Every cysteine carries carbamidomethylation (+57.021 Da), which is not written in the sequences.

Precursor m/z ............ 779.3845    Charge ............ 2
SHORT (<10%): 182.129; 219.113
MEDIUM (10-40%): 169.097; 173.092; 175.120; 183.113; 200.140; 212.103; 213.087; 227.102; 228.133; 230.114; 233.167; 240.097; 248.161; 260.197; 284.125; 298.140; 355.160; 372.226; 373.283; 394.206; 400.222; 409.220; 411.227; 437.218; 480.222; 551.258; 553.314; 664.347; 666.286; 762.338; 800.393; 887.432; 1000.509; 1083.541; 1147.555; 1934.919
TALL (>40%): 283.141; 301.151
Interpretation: APEIM(+15.99)LSFQNYTK (confidence 0.99)
Mods: oxidation on M5
Monoisotopic mass: 1556.7545 Da
Mass error: -0.0 ppm
Backbone bonds with an ion: 8 of 12
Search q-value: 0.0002
Protein match: Mitogen-activated protein kinase (mak1, A0A8S8ZXR9)
Taxon: Sordaria macrospora
Observed mass: 1556.754 Da
Order not shown by the fragments: A1-P2, F8-N10, T12-K13
Fragment matches:
298.140,b3
887.432,y7
169.097,b2
1000.509,y8
248.161,y2
411.227,b4
1147.555,b10
800.393,y6

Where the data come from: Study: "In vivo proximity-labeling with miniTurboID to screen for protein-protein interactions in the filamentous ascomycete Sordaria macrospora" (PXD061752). organism=Sordaria macrospora. Conditions of this sample: material: mycelium, biotin affinity-enriched proteins; medium: Biomalt maize medium. The digesting enzyme was trypsin. The mass spectrometer used for acquisition was Q Exactive HF. These are deconvoluted peaks, so an ion of higher charge, the precursor included, can appear at its 1+ m/z.